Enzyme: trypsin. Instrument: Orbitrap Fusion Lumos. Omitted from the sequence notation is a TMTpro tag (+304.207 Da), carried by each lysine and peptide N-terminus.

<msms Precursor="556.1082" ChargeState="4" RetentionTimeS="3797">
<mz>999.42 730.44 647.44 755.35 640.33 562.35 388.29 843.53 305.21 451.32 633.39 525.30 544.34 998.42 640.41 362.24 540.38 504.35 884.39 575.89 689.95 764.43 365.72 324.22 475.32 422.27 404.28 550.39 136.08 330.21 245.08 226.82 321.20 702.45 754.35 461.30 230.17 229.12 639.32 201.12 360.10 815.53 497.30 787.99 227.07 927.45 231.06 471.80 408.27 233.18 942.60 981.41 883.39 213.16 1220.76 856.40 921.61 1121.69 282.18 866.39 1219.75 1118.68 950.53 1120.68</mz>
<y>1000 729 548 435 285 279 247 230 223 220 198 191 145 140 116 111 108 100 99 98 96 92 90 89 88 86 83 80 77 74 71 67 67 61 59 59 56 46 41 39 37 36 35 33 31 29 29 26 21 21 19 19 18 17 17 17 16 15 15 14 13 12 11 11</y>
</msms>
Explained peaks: y(1) at 451.32 | y(2) at 550.39 | y(3) at 647.44 | y(3)(2+) at 324.22 | y(4)(2+) at 540.38 | y(5)(2+) at 575.89 | y(6)(2+) at 640.41 | y(7)(2+) at 689.95 | b(1) at 404.28 | b(2) at 475.32 | b(3) at 562.35 | b(5) at 730.44 | b(6) at 843.53 | b(7) at 942.60 | b(10)(2+) at 787.99 | b(3)-H2O at 544.34 | a(5) at 702.45 | a(6) at 815.53 | internal-PAI at 282.18 | internal-EAK at 633.39 | whole tag at 305.21
Candidate sequences: {"VASPAIVEAKPVK": "99%"}
Elemental formula: C84[13C]21H180N18[15N]6O26
Mass error: +0.4 ppm
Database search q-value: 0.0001
Neutral mass: 2220.404 Da